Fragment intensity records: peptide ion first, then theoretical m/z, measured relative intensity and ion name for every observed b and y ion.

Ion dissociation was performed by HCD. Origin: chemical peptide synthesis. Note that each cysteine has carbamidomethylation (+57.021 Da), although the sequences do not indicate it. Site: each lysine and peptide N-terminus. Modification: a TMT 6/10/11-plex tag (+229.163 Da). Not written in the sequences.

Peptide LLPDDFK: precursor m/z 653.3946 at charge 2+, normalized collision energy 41
    343.254 100% "b1"
    376.276 18% "y1"
    425.729 2% "y5++"
    456.338 44% "b2"
    523.344 54% "y2"
    638.371 27% "y3"
    668.418 8% "b4"
    753.398 8% "y4"
    783.445 15% "b5"
    850.451 57% "y5"
    963.535 10% "y6"

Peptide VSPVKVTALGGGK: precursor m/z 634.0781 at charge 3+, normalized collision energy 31
    329.239 50% "b1"
    416.271 25% "b2"
    485.328 50% "b5++"
    490.319 25% "y3"
    534.863 50% "b6++"
    547.340 100% "y4"
    585.387 75% "b7++"
    620.905 75% "b8++"
    660.424 25% "y5"
    677.447 75% "b9++"
    742.982 25% "y11++"
    786.498 75% "y12++"

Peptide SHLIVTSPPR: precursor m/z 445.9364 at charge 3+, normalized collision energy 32
    175.119 6% "y1"
    185.116 3% "y3++"
    227.634 15% "b2++"
    272.172 3% "y2"
    284.176 37% "b3++"
    317.202 5% "b1"
    340.718 17% "b4++"
    369.224 17% "y3"
    390.252 4% "b5++"
    454.261 100% "b2"
    456.257 24% "y4"
    557.304 67% "y5"
    567.345 66% "b3"
    656.373 70% "y6"
    680.429 12% "b4"
    769.457 16% "y7"
    779.498 2% "b5"

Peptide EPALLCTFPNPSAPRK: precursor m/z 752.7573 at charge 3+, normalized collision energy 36
    315.218 5% "y3++"
    350.737 3% "y4++"
    359.213 100% "b1"
    376.276 17% "y1"
    442.779 19% "y6++"
    456.266 6% "b2"
    499.801 3% "y7++"
    527.303 31% "b3"
    548.327 60% "y8++"
    621.861 17% "y9++"
    629.430 10% "y3"
    640.387 65% "b4"
    672.385 12% "y10++"
    700.467 5% "y4"
    787.499 4% "y5"
    808.943 17% "y12++"
    865.485 10% "y13++"
    884.552 32% "y6"
    901.003 5% "y14++"
    913.501 14% "b6"
    949.530 62% "y15++"
    998.594 13% "y7"
    1014.549 26% "b7"
    1095.647 83% "y8"
    1161.618 13% "b8"
    1242.716 13% "y9"
    1343.763 11% "y10"
    1372.713 4% "b10"
    1503.794 12% "y11"
    1616.878 5% "y12"
    1729.962 1% "y13"

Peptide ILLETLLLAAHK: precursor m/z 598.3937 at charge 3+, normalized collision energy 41
    257.171 51% "y2++"
    292.690 18% "y3++"
    328.208 13% "y4++"
    343.254 20% "b1"
    376.276 91% "y1"
    384.750 5% "y5++"
    441.292 3% "y6++"
    456.338 30% "b2"
    513.335 65% "y2"
    569.422 38% "b3"
    584.372 44% "y3"
    655.409 52% "y4"
    698.465 62% "b4"
    768.493 28% "y5"
    799.513 100% "b5"
    881.577 7% "y6"
    912.597 59% "b6"
    994.661 2% "y7"
    1025.681 27% "b7"
    1138.765 3% "b8"
    1209.802 2% "b9"

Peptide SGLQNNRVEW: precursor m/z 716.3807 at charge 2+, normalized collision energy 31
    205.097 7% "y1"
    317.202 15% "b1"
    334.140 3% "y2"
    374.224 10% "b2"
    433.208 1% "y3"
    487.308 23% "b3"
    500.280 43% "b7++"
    549.815 15% "b8++"
    589.309 5% "y4"
    614.336 100% "b9++"
    615.366 30% "b4"
    703.352 6% "y5"
    729.409 16% "b5"
    817.395 8% "y6"
    843.452 8% "b6"
    945.454 8% "y7"
    1058.538 4% "y8"
    1115.559 19% "y9"
    1227.664 2% "b9"

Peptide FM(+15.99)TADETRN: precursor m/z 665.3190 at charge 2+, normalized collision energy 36
    133.061 10% "y1"
    289.162 10% "y2"
    377.239 40% "b1"
    390.210 100% "y3"
    519.252 88% "y4"
    524.274 10% "b2"
    599.292 11% "b8++"
    625.322 78% "b3"
    634.279 10% "y5"
    696.359 12% "b4"
    705.316 52% "y6"
    806.364 23% "y7"
    811.386 33% "b5"
    940.428 29% "b6"
    953.399 5% "y8"
    1041.476 7% "b7"

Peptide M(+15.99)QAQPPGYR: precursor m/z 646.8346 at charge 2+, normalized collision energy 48
    175.119 100% "y1"
    338.182 10% "y2"
    377.206 9% "b1"
    395.204 5% "y3"
    492.257 19% "y4"
    505.264 11% "b2"
    576.301 9% "b3"
    589.309 71% "y5"
    704.360 5% "b4"
    717.368 9% "y6"
    788.405 20% "y7"
    898.465 3% "b6"
    916.464 15% "y8"

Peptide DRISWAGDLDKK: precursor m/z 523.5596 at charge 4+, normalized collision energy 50
    251.153 32% "b2++"
    345.197 50% "b1"
    351.211 10% "b4++"
    367.270 24% "y2++"
    376.276 100% "y1"
    402.248 7% "y7+++"
    424.784 8% "y3++"
    444.250 7% "b5++"
    479.769 5% "b6++"
    481.326 10% "y4++"
    501.298 11% "b2"
    508.280 7% "b7++"
    565.793 37% "b8++"
    567.350 7% "y6++"
    602.869 7% "y7++"
    679.849 10% "b10++"
    701.414 7% "b4"
    887.494 3% "b5"
    1130.579 12% "b8"
    1358.690 6% "b10"

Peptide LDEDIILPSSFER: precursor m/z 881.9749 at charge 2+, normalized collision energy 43
    175.119 43% "y1"
    304.162 6% "y2"
    343.254 15% "b1"
    451.230 3% "y3"
    458.281 33% "b2"
    538.262 5% "y4"
    587.324 8% "b3"
    625.294 3% "y5"
    702.351 100% "b4"
    722.347 18% "y6"
    815.435 36% "b5"
    835.431 8% "y7"
    928.519 20% "b6"
    948.515 6% "y8"
    1041.603 5% "b7"
    1061.599 17% "y9"
    1176.626 4% "y10"
    1305.668 5% "y11"
    1420.695 2% "y12"
    1588.831 1% "b12"

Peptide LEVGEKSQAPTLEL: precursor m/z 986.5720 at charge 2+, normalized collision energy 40
    132.102 3% "y1"
    261.145 5% "y2"
    343.254 61% "b1"
    374.229 2% "y3"
    472.297 100% "b2"
    571.365 30% "b3"
    572.329 6% "y5"
    601.363 30% "b7++"
    628.387 17% "b4"
    665.393 88% "b8++"
    700.911 50% "b9++"
    749.438 7% "b10++"
    757.429 28% "b5"
    799.961 13% "b11++"
    856.503 3% "b12++"
    921.025 2% "b13++"
    1114.687 7% "b6"
    1201.719 7% "b7"
    1215.715 7% "y9"
    1329.778 9% "b8"
    1400.815 3% "b9"
    1401.779 2% "y11"

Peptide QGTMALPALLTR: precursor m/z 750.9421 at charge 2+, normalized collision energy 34
    175.119 62% "y1"
    276.167 11% "y2"
    358.229 79% "b1"
    389.251 6% "y3"
    415.250 22% "b2"
    502.335 5% "y4"
    516.298 26% "b3"
    647.338 28% "b4"
    670.425 49% "y6"
    718.376 68% "b5"
    783.509 17% "y7"
    831.460 100% "b6"
    854.546 24% "y8"
    928.512 2% "b7"
    985.586 20% "y9"
    999.549 24% "b8"
    1086.634 11% "y10"
    1112.634 14% "b9"
    1143.655 50% "y11"
    1225.718 6% "b10"
    1326.765 7% "b11"

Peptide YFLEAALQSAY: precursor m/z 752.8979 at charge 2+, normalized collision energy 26
    182.081 10% "y1"
    253.118 3% "y2"
    340.150 5% "y3"
    468.209 3% "y4"
    540.302 1% "b2"
    581.293 2% "y5"
    782.429 16% "b4"
    853.466 30% "b5"
    924.503 100% "b6"
    1037.587 52% "b7"
    1165.646 16% "b8"
    1252.677 2% "b9"